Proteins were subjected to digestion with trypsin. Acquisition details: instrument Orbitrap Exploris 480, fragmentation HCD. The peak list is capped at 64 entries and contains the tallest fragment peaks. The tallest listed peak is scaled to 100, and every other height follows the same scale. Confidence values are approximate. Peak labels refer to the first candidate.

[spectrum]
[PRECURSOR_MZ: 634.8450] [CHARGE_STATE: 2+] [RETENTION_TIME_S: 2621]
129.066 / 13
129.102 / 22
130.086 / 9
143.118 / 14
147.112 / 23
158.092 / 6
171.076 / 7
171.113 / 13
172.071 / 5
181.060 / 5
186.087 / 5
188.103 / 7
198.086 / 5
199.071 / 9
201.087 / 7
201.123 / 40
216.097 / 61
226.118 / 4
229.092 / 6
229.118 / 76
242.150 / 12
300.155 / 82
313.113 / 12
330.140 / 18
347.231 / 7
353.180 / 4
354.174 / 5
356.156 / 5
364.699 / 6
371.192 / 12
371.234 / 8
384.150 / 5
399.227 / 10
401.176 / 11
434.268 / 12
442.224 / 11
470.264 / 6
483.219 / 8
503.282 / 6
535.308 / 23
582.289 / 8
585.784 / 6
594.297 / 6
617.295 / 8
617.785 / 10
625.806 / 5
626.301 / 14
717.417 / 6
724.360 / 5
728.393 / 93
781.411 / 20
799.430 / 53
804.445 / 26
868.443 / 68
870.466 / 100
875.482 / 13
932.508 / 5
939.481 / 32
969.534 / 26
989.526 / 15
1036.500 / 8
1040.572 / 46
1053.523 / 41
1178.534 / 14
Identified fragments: 129.102 [y1-H2O], 130.086 [y1-NH3], 143.118 [internal-AV-CO], 147.112 [y1], 171.113 [internal-AV], 201.087 [internal-EA], 201.123 [a2], 226.118 [internal-PQ], 229.118 [b2], 242.150 [internal-AVA], 300.155 [b3], 354.174 [internal-PQQ], 364.699 [y6^2+], 371.192 [internal-EAVA], 399.227 [b4], 470.264 [b5], 483.219 [internal-PQQE], 503.282 [y4], 582.289 [internal-PQQEV], 728.393 [y6], 799.430 [y7], 870.466 [y8], 969.534 [y9], 1040.572 [y10]
Suggested sequence: VEAVAAPQQEVK [very high, 99%]
Formula: C55H93N15O19 | Matched intensity: 55% | Cleavages seen: 7 of 11 | Observed mass: 1267.675 Da | Order not fixed by the main ion series: V1-E2, P7-Q8, Q9-V11
Further peaks fit a co-eluting peptide: TNNASM[+15.9949]VTSSLK/2 at m/z 634.81, with 216.097 [b2], 330.140 [b3], 347.231 [y3], 401.176 [b4], 535.308 [y5], 781.411 [y7], 868.443 [y8], 939.481 [y9], 1053.523 [y10]